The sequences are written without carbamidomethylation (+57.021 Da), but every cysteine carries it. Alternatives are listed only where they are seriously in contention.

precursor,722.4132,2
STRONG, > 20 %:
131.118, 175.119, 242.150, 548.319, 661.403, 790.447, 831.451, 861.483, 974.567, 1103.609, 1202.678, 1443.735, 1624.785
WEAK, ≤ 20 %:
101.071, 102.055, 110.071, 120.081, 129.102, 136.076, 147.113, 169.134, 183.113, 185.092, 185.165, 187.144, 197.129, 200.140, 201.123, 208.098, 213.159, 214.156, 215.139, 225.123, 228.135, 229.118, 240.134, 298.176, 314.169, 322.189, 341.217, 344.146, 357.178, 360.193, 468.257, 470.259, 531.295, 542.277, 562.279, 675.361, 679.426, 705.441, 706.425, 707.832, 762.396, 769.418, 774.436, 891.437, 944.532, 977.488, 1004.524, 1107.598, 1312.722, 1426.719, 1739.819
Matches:
  IQVELAEIPYIR 99%
Molecular formula: C67H110N16O19 | Calculated mass: 1442.8133 Da | Intensity explained: 51% | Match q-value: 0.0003 | Protein match: Hflx-type G domain-containing protein (NEMVEDRAFT_v1g198618, A7RKY6) | Location: 210-221 | Species: Nematostella vectensis | Neutral mass: 1442.812 Da
Interpreted peaks: Q immonium = 101.07, E immonium = 102.06, Y immonium = 136.08, y1 = 175.12, int. QV-CO = 200.14, int. VE-CO = 201.12, a2 = 214.16, b2-NH3 = 225.12, int. QV = 228.14, int. VE = 229.12, b2 = 242.15, int. ELA = 314.17, b3 = 341.22, int. QVE = 357.18, b4 = 470.26, y4-NH3 = 531.30, y4 = 548.32, y5 = 661.40, y6 = 790.45, y7 = 861.48, y8 = 974.57, y9 = 1103.61, y10 = 1202.68, y11-H2O = 1312.72

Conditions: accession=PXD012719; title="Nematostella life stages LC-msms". Sample organism: Nematostella vectensis. Digested with trypsin. Instrument of acquisition: Q Exactive. Charge deconvolution was applied to those fragments whose charge was readable.